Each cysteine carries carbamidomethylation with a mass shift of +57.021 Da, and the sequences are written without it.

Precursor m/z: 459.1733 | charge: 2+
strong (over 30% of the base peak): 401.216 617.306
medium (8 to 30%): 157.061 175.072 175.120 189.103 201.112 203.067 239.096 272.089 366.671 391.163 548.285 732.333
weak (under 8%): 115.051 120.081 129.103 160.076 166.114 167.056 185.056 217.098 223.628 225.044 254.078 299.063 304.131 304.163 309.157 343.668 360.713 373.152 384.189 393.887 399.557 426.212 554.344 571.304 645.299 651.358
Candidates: {"SDS[+79.9663]FPER": "almost certain, 99%"}
Modified residues: phosphorylation on S3
Molecular formula: C35H53N10O17P
Theoretical neutral mass: 916.3328 Da
Precursor mass error: -0.8 ppm
Matched intensity: 62%
Neutral mass: 916.332 Da
Annotated peaks:
120.081 imm(F)
175.072 a2
175.120 y1
185.056 b2-18
203.067 b2
272.089 b3-98
304.163 y2
309.157 y5-98^2
366.671 y6-98^2
384.189 y3-17
401.216 y3
548.285 y4
617.306 y5-98
732.333 y6-98

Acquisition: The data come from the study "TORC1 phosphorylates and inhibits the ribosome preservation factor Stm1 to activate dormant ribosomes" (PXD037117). Species in the dataset: Saccharomyces cerevisiae and Homo sapiens. Sample conditions: extract: phosphopeptides (Fe(III)-IMAC enrichment). What were the spectra measured on? Orbitrap Fusion Lumos.